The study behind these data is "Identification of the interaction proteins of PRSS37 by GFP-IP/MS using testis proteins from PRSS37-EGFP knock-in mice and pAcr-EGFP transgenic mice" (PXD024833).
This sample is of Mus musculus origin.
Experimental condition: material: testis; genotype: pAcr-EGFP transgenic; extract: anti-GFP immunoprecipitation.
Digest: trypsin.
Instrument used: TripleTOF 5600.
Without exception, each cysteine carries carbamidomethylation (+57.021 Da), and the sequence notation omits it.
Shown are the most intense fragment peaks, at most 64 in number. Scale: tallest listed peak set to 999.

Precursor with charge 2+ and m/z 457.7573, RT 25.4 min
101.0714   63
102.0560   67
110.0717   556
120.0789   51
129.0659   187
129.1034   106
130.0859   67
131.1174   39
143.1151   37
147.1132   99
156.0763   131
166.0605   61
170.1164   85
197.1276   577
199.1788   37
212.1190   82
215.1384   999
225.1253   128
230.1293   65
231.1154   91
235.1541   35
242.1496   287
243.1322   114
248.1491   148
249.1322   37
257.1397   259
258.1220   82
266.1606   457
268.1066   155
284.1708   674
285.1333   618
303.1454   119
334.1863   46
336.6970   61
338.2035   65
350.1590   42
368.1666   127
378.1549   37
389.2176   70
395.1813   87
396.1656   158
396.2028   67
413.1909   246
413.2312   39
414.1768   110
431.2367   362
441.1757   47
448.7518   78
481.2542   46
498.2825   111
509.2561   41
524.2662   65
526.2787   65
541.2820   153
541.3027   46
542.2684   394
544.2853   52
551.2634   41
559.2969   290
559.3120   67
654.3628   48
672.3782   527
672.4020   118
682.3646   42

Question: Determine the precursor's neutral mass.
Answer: The neutral mass is 913.500 Da, from (m/z − 1.00728) × 2.

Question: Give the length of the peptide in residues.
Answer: Its length is 7 residues.

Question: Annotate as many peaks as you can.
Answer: 101.0714 = imm. Q | 102.0560 = a1 | 110.0717 = imm. H | 120.0789 = imm. F | 129.1034 = y1-18 | 130.0859 = y1-17 | 147.1132 = y1 | 215.1384 = a2 | 225.1253 = b2-18 | 242.1496 = internal-IQ | 243.1322 = b2 | 257.1397 = internal-FH-28 | 266.1606 = y2-18 | 284.1708 = y2 | 285.1333 = internal-FH | 336.6970 = y5^2+ | 338.2035 = b3-18 | 389.2176 = internal-IQF | 413.1909 = internal-QFH | 413.2312 = y3-18 | 431.2367 = y3 | 448.7518 = precursor-18^2+ | 526.2787 = internal-IQFH | 542.2684 = y4-17 | 559.2969 = y4 | 672.3782 = y5

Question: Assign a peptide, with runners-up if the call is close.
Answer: EIIQFHK
Certainty: near certain
Other candidates: none close

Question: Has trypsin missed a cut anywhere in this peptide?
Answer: Zero missed sites.

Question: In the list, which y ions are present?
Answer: y1, y2, y3, y4 and y5.

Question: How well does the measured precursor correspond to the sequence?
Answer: Against the calculated m/z of 457.7584, the error is -2.3 ppm.

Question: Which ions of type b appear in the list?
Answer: b2.